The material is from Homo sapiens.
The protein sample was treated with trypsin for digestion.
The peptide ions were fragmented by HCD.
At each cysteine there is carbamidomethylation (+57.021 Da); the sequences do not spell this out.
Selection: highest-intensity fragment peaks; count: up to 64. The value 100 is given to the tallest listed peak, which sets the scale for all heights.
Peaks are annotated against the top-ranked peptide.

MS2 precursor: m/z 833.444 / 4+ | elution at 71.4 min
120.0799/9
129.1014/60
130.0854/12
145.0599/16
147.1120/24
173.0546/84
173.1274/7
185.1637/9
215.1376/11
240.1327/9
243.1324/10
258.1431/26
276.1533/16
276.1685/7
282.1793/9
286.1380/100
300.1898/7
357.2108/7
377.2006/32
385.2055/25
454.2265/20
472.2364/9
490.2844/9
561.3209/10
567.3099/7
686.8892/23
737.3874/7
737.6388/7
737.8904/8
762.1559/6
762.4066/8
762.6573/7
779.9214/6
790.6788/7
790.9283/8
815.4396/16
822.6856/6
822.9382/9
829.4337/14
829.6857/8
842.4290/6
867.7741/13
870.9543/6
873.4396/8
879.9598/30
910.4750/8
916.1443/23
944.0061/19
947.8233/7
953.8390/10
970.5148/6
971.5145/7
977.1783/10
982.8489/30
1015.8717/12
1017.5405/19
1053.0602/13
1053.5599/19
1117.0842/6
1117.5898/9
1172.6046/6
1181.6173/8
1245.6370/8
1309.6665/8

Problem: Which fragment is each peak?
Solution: 147.1120 y1 | 276.1533 y2 | 377.2006 y3 | 490.2844 y4 | 561.3209 y5 | 686.8892 y12^2+ | 779.9214 y14^2+ | 815.4396 y15^2+ | 879.9598 y16^2+ | 944.0061 y17^2+ | 1017.5405 y18^2+ | 1053.0602 y19^2+ | 1117.0842 y20^2+ | 1245.6370 y22^2+ | 1309.6665 y23^2+ | 873.4396 y23^3+ | 916.1443 y24^3+ | 953.8390 y25^3+ | 982.8489 y26^3+ | 737.3874 y26^4+ | 1015.8717 y27^3+ | 762.1559 y27^4+ | 1053.5599 y28^3+ | 173.0546 b1 | 286.1380 b2 | 385.2055 b3 | 472.2364 b4 | 357.2108 b6^2+ | 970.5148 b8 | 947.8233 b25^3+ | 129.1014 y1-H2O | 130.0854 y1-NH3 | 870.9543 y16-H2O^2+ | 1172.6046 y21-NH3^2+ | 454.2265 b4-H2O | 567.3099 b5-H2O | 842.4290 b14-H2O^2+ | 145.0599 a1 | 258.1431 a2 | 215.1376 LT internal | 276.1685 FK internal | 282.1793 LVS-H2O internal | 300.1898 LVS internal | 120.0799 Imm-F | 737.6388 y26^4+ iso1 | 737.8904 y26^4+ iso2 | 762.4066 y27^4+ iso1 | 762.6573 y27^4+ iso2 | 971.5145 b8 iso1 | 1117.5898 y20^2+ iso1

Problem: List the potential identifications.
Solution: [+43.0058]-ELVSLKQEQQAFKEAADTERLALQALTEK
Estimated confidence: 0.99
Lower-ranked matches: none in contention